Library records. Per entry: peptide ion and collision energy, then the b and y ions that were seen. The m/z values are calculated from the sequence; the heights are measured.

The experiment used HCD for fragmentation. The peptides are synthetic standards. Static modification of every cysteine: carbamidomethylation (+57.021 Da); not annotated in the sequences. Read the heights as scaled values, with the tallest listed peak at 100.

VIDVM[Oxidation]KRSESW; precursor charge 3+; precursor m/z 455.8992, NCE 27
  205.097 / 8 (y1)
  213.160 / 8 (b2)
  292.129 / 5 (y2)
  328.187 / 2 (b3)
  470.221 / 5 (y7^2+)
  519.755 / 13 (y8^2+)
  537.784 / 1 (b9^2+)
  577.269 / 100 (y9^2+)
  581.300 / 3 (b10^2+)
  633.811 / 67 (y10^2+)
  664.305 / 3 (y5)
  792.400 / 2 (y6)
  939.435 / 3 (y7)

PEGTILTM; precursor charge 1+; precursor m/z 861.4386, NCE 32
  227.103 / 38 (b2)
  251.106 / 12 (y2)
  284.124 / 53 (b3)
  385.172 / 100 (b4)
  498.256 / 61 (b5)
  611.340 / 34 (b6)
  712.388 / 15 (b7)

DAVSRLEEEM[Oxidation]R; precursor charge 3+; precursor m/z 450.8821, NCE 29
  175.119 / 4 (y1)
  187.071 / 25 (b2)
  286.140 / 2 (b3)
  322.154 / 5 (y2)
  451.197 / 3 (y3)
  489.737 / 3 (y7^2+)
  529.273 / 1 (b5)
  533.253 / 92 (y8^2+)
  580.240 / 5 (y4)
  582.788 / 100 (y9^2+)
  618.306 / 5 (y10^2+)
  709.282 / 2 (y5)
  822.366 / 2 (y6)

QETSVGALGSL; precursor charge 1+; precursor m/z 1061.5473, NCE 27
  258.108 / 52 (b2)
  276.155 / 12 (y3)
  359.156 / 42 (b3)
  389.239 / 44 (y4)
  446.188 / 37 (b4)
  460.277 / 15 (y5)
  517.298 / 71 (y6)
  545.257 / 59 (b5)
  602.278 / 30 (b6)
  616.366 / 49 (y7)
  673.315 / 100 (b7)
  703.398 / 32 (y8)
  786.399 / 79 (b8)
  804.446 / 34 (y9)
  843.421 / 51 (b9)
  930.453 / 38 (b10)